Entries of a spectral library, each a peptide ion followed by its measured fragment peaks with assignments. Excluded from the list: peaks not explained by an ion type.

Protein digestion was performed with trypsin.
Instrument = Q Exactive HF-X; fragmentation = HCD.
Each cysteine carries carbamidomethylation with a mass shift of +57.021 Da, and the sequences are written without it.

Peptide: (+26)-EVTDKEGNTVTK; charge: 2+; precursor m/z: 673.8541
129.105	42	y1-H2O
130.088	17	y1-NH3
147.115	27	y1
227.142	100	a2
230.151	9	y2-H2O
248.164	53	y2
255.137	44	b2
356.187	10	b3
546.788	12	y10++
596.323	10	y11++
619.352	19	y6
664.849	45	precursor-H2O++
728.357	10	b6
748.393	20	y7
876.490	13	y8
991.521	12	y9
Confidence: 85%

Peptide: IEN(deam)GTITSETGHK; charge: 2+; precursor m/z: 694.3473
129.104	20	y1-H2O
147.115	16	y1
215.142	85	a2
243.137	75	b2
341.196	13	y3
358.166	22	b3
373.217	16	int(GTIT)
442.248	23	y4
498.226	25	b5-H2O
573.287	11	y11++
628.799	24	y12-H2O++
637.805	16	y12++
658.327	33	y6
685.344	30	precursor-H2O++
741.369	11	y7-H2O
759.376	100	y7
872.461	54	y8
973.503	23	y9
1030.528	29	y10
1127.544	20	y11-H2O
1145.558	79	y11
1274.611	17	y12
Confidence: 99%